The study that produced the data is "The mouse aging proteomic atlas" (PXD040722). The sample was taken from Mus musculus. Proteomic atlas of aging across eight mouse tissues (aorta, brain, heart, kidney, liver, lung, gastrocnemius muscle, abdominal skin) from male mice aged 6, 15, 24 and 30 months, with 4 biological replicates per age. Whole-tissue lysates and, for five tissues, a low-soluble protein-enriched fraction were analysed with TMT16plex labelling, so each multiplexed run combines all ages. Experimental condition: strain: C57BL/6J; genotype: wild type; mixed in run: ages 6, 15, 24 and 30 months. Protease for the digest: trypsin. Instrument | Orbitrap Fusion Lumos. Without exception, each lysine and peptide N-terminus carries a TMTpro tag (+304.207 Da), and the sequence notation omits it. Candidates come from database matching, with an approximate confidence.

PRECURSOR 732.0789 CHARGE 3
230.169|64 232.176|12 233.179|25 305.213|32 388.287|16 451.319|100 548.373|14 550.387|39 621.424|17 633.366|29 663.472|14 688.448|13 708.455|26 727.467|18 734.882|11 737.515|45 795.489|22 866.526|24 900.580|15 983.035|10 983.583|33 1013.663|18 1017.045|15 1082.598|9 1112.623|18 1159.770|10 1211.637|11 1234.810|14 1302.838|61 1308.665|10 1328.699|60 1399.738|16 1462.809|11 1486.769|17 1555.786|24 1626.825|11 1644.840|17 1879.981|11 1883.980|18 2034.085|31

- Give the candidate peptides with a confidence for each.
  KMDETDASSAVK
Conf.: high

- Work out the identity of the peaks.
  451.32 y1, 1328.70 b6, 737.52 b1, 550.39 y2, 983.58 b3, 305.21 tag ion, 708.46 y4, 1555.79 b9-H2O, 866.53 y6, 795.49 y5, 1112.62 b4, 621.42 y3, 1644.84 b10, 1486.77 b8, 1399.74 b7, 734.88 b8-H2O^2+, 1626.83 b10-H2O, 1211.64 y9, 1308.67 y10-H2O, 1082.60 y8

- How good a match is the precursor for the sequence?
  m/z calculated: 732.0784. Resulting error: +0.7 ppm.

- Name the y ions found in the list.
  y1, y2, y3, y4, y5, y6, y8 and y9.

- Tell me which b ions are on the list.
  b1, b3, b4, b6, b7, b8 and b10.